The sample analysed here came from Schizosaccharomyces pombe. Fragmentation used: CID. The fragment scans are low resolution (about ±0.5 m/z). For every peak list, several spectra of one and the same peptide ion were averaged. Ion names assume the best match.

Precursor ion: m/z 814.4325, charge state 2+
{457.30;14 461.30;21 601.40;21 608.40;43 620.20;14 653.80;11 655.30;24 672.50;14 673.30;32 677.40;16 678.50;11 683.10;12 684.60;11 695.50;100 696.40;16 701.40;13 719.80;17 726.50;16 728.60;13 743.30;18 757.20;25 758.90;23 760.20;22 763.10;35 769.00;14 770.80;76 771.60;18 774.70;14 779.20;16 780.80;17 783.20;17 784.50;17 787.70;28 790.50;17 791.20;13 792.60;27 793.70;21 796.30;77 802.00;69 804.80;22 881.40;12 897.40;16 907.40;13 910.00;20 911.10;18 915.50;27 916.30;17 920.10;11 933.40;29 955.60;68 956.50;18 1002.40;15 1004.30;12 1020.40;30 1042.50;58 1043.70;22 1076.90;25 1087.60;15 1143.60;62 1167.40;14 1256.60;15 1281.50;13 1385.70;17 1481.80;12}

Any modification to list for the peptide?
No, nothing to report.

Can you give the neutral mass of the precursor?
Take the m/z, subtract 1.00728, multiply what remains by 2, and you get 1626.850 Da.

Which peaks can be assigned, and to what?
| m/z | ion |
|---|---|
| 461.30 | y4 |
| 608.40 | y5 |
| 695.50 | y6 |
| 955.60 | y8 |
| 1042.50 | y9 |
| 1143.60 | y10 |
| 1256.60 | y11 |
| 1385.70 | y12 |
| 673.30 | b6 |
| 933.40 | b8 |
| 1020.40 | b9 |
| 1167.40 | b10 |
| 1281.50 | b11 |
| 1481.80 | b13 |
| 677.40 | y6-H2O |
| 655.30 | b6-H2O |
| 915.50 | b8-H2O |
| 457.30 | a4 |
| 696.40 | y6 isotope |
| 956.50 | y8 isotope |
| 1043.70 | y9 isotope |

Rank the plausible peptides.
LEEITSFLSFNSLK
Match confidence: high

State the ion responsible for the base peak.
m/z 695.50 is assigned as y6, that is, the last 6 residues (SFNSLK), charge 1+.

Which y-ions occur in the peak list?
y4, y5, y6, y8, y9, y10, y11 and y12.

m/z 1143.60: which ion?
The signal at m/z 1143.60 is annotated y10: the last 10 residues (TSFLSFNSLK), charge 1+.

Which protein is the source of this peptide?
Pre-mRNA-splicing factor cwf11 (cwf11, O94508), residues 335 to 348.